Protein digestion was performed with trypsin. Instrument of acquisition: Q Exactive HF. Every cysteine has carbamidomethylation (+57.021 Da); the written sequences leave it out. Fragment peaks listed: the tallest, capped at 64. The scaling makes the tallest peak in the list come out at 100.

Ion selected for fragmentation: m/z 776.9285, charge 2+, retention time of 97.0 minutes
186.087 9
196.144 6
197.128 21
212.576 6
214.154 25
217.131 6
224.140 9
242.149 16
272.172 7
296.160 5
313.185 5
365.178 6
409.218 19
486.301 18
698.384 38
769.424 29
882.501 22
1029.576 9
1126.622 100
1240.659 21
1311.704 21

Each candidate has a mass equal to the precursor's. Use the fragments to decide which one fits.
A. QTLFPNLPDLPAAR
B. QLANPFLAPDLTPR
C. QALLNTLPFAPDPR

B

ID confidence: 0.99
Peak assignments: 186.087 -> internal-AN, 214.154 -> a2, 224.140 -> b2-H2O, 242.149 -> b2, 272.172 -> y2, 296.160 -> b3-NH3, 313.185 -> b3, 409.218 -> b4-H2O, 486.301 -> y4, 698.384 -> y6, 769.424 -> y7, 882.501 -> y8, 1029.576 -> y9, 1126.622 -> y10, 1240.659 -> y11, 1311.704 -> y12